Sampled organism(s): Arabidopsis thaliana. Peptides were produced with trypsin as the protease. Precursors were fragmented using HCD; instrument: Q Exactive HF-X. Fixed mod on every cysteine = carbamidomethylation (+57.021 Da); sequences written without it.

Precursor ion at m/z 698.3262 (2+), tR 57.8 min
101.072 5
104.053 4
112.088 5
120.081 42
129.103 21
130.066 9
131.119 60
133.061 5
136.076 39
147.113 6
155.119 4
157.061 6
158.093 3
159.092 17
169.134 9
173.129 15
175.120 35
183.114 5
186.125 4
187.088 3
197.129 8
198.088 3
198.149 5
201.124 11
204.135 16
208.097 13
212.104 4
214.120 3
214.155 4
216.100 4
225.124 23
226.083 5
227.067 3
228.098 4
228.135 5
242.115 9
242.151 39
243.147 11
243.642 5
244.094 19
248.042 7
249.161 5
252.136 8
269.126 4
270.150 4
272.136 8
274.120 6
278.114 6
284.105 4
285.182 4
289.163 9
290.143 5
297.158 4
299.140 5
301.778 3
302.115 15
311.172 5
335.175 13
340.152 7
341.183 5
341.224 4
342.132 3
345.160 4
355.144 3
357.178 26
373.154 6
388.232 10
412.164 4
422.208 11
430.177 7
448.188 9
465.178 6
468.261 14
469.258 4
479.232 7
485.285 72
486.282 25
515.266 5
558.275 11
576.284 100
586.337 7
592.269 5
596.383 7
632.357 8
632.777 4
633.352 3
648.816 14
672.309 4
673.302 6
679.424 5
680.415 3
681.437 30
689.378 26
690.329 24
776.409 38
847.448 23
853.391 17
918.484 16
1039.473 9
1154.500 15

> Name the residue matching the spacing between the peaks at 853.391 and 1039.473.
A residue mass of 186.079, that of tryptophan (W), matches the observed gap of 186.082.

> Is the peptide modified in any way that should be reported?
No reportable modification.

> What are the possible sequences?
LQDWYNPGSMGK
Confidence: 90%

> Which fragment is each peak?
imm(Q) 101.072, imm(M) 104.053, y1-H2O 129.103, imm(Y) 136.076, y1 147.113, imm(W) 159.092, y2-H2O 186.125, y2 204.135, a2 214.155, b2-NH3 225.124, internal-PGS 242.115, b2 242.151, internal-NPG 269.126, y3 335.175, b3-NH3 340.152, b3 357.178, internal-PGSM 373.154, y4 422.208, internal-QDW 430.177, internal-DWY 465.178, y5 479.232, y6-H2O 558.275, y6 576.284, y11-H2O^2 632.777, y7-NH3 673.302, y7 690.329, y8 853.391, y9 1039.473, y10 1154.500

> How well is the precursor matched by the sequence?
The error is +6.4 ppm, given a calculated m/z of 698.3217.

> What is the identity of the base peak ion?
m/z 576.284 is identified as y6, representing the last 6 residues (PGSMGK), charge 1+.

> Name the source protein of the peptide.
Photosystem I chlorophyll a/b-binding protein 3-1, chloroplastic (LHCA3, Q9SY97), residues 171 to 182.

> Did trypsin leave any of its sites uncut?
Zero missed sites.